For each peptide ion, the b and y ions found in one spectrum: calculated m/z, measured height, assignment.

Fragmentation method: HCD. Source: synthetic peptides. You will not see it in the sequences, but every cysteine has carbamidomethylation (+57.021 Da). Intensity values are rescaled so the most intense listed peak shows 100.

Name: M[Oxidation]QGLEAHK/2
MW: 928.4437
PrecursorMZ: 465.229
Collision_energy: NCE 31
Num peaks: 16
147.113 42 y1
276.101 38 b2
284.172 23 y2
299.171 1 y5^2+
327.682 1 y6^2+
333.123 26 b3
355.209 18 y3
391.711 2 y7^2+
446.207 3 b4
484.251 16 y4
575.249 4 b5
597.336 14 y5
646.286 4 b6
654.357 100 y6
782.416 8 y7
783.345 5 b7

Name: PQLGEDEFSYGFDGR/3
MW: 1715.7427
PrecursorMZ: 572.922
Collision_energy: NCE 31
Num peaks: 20
175.119 100 y1
226.119 19 b2
232.140 34 y2
339.203 19 b3
357.664 19 y6^2+
396.224 16 b4
494.236 19 y4
525.267 18 b5
551.257 86 y5
640.294 13 b6
689.781 3 y12^2+
714.321 93 y6
746.323 1 y13^2+
769.336 14 b7
801.353 28 y7
810.352 2 y14^2+
916.405 3 b8
948.421 7 y8
1166.500 1 b10
1192.491 1 y10

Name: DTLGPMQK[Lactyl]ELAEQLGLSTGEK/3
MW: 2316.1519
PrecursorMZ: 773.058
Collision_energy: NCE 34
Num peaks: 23
147.113 14 y1
217.082 14 b2
276.155 5 y2
330.166 12 b3
333.177 18 y3
387.187 6 b4
434.225 19 y4
521.257 34 y5
593.295 4 b10^2+
615.281 4 b6
634.341 13 y6
691.362 100 y7
743.339 14 b7
804.446 40 y8
932.505 16 y9
943.455 8 b8
1061.547 22 y10
1072.498 14 b9
1132.584 21 y11
1185.582 5 b10
1245.668 9 y12
1256.619 4 b11
1374.711 6 y13

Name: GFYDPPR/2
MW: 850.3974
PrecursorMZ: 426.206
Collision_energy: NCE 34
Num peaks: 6
175.119 34 y1
205.097 4 b2
272.172 5 y2
369.224 100 y3
484.251 4 y4
647.315 4 y5

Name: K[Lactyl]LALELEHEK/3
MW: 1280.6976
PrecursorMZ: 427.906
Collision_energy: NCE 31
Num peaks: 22
147.113 41 y1
207.111 18 y3^2+
271.632 5 y4^2+
276.155 26 y2
314.207 63 b2
328.174 34 y5^2+
385.245 100 b3
392.695 7 y6^2+
413.214 72 y3
449.237 23 y7^2+
484.756 48 y8^2+
498.329 34 b4
503.782 3 b8^2+
541.298 11 y9^2+
542.257 52 y4
568.303 2 b9^2+
627.371 21 b5
655.341 70 y5
740.455 7 b6
784.384 65 y6
897.468 39 y7
968.505 11 y8